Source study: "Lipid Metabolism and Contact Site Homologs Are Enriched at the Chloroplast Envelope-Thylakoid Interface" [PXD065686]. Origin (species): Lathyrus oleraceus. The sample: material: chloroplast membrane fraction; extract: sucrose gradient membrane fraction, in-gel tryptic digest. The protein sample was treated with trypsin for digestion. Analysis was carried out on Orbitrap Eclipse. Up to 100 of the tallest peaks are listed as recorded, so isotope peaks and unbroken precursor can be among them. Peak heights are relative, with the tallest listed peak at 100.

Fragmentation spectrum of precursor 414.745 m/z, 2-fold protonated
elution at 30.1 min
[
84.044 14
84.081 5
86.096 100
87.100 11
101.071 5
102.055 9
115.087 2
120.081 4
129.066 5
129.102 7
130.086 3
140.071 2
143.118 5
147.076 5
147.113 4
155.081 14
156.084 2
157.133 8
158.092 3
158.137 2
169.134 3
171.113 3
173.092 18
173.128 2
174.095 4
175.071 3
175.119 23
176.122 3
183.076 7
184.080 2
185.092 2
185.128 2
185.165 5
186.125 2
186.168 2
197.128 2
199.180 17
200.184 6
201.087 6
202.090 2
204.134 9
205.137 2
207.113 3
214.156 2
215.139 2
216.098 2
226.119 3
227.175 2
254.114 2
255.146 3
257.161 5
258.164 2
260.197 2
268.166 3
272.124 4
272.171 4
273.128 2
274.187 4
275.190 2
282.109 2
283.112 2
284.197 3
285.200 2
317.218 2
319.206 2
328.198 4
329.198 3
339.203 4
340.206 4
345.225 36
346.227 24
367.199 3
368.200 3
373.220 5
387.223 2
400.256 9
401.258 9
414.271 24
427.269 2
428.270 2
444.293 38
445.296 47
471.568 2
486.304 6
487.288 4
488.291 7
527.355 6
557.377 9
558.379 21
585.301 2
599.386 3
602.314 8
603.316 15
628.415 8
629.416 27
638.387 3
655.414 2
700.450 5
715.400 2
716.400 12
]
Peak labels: y1 147.113, y2 204.134, y4 400.256, y5 487.288, y6 602.314, y7 715.400, b2 227.175, y1-H2O 129.102, y1-NH3 130.086, y2-H2O 186.125, a2 199.180, imm K-NH3 84.081, imm L/I 86.096, imm L/I iso1 87.100, a2 iso1 200.184, y2 iso1 205.137
Leading candidate: ILDSPVGK
Confidence: secure, 99%
Monoisotopic mass: 827.4753 Da
Bond coverage: 6 of 7
Organism: Pisum sativum